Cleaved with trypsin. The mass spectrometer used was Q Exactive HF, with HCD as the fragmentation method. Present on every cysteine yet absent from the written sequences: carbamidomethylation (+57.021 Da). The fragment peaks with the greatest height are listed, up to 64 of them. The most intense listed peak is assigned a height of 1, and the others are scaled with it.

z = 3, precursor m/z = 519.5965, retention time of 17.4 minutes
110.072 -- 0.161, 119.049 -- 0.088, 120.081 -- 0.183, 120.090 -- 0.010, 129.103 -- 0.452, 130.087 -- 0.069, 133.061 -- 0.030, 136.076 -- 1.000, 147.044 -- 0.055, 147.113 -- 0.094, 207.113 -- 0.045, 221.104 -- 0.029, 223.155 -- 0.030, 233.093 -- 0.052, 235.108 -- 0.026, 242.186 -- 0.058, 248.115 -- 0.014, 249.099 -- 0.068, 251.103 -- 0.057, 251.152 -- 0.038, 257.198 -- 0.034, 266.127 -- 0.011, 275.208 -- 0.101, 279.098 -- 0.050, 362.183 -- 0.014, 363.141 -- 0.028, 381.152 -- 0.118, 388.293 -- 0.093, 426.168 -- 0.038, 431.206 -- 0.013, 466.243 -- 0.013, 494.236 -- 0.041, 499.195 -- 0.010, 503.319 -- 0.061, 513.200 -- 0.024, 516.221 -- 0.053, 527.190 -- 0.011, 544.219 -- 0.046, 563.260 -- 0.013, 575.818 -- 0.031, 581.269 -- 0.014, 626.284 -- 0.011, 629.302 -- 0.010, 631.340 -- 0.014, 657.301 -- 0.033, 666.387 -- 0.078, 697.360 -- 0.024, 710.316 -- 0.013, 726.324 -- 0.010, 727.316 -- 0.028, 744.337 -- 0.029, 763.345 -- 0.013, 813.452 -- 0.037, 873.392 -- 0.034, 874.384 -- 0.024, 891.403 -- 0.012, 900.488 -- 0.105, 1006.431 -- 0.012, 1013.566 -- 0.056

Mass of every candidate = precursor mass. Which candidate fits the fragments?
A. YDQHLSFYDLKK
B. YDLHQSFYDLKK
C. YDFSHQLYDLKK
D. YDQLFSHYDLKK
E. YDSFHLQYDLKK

A, sequence YDQHLSFYDLKK. Number of matched b and y ions: 15 for A, 12 for B, 10 for C, 9 for D and 10 for E.

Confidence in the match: 0.99
Fragment assignments:
136.076  imm. Y
129.103  y(1)-H2O
120.081  imm. F
110.072  imm. H
381.152  internal-DQH
900.488  y(7)
275.208  y(2)
147.113  y(1)
388.293  y(3)
666.387  y(5)
130.087  y(1)-NH3
503.319  y(4)
242.186  internal-LK
251.103  a(2)
1013.566  y(8)
516.221  a(4)
279.098  b(2)
544.219  b(4)
207.113  internal-SF-CO
494.236  internal-DQHL
251.152  internal-HL
426.168  internal-FYD
813.452  y(6)
873.392  b(7)-H2O
257.198  y(2)-H2O
657.301  b(5)
575.818  y(9) 2+
223.155  internal-HL-CO
744.337  b(6)
235.108  internal-SF
513.200  internal-SFYD
874.384  b(7)-NH3
697.360  y(11) 2+
631.340  y(10)-NH3 2+
466.243  internal-QHLS
891.403  b(7)
527.190  b(4)-NH3
266.127  internal-QH
726.324  b(6)-H2O
629.302  a(5)